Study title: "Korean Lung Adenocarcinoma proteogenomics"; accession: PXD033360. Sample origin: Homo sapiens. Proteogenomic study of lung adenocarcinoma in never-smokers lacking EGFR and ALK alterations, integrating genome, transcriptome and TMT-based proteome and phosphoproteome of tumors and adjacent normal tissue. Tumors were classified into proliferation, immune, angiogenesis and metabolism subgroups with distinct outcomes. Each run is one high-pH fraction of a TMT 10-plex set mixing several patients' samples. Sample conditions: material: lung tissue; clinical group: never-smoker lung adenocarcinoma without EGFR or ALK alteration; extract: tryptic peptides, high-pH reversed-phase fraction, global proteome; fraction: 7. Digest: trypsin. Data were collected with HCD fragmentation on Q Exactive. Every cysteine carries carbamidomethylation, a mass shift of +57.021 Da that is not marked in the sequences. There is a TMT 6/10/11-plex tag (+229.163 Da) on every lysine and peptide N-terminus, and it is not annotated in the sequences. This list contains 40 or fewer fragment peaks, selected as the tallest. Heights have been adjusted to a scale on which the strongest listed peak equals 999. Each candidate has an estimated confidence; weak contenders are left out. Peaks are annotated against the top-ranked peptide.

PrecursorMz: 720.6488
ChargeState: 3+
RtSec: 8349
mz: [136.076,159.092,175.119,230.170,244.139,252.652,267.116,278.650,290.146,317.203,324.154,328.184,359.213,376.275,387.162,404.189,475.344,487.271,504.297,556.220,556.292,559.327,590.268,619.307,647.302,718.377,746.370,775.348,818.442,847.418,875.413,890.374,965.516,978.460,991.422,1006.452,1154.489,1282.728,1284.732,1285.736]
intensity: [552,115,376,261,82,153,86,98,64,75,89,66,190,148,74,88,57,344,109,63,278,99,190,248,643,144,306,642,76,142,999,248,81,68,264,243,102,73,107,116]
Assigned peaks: [(875.41, "b5"), (647.30, "b3"), (775.35, "y6"), (136.08, "immonium Y"), (175.12, "y1"), (487.27, "b2"), (746.37, "b4"), (991.42, "y8"), (230.17, "whole tag"), (890.37, "y7"), (619.31, "a3"), (1006.45, "b6"), (359.21, "b1"), (590.27, "y4"), (718.38, "a4"), (847.42, "a5"), (159.09, "immonium W"), (1154.49, "y9"), (404.19, "y3"), (387.16, "y3-NH3"), (978.46, "a6"), (290.15, "y2")]
Possible identities: {"EQCVEMYTDGQWNDR": "99%"}
Modifications: only the fixed ones; Molecular formula: C87[13C]4H135N24[15N]O32S2; Precursor mass error: -0.2 ppm; Share of listed intensity explained: 77%; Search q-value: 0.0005; Measured neutral mass: 2158.925 Da; Stretches of unproven order: G10-Q11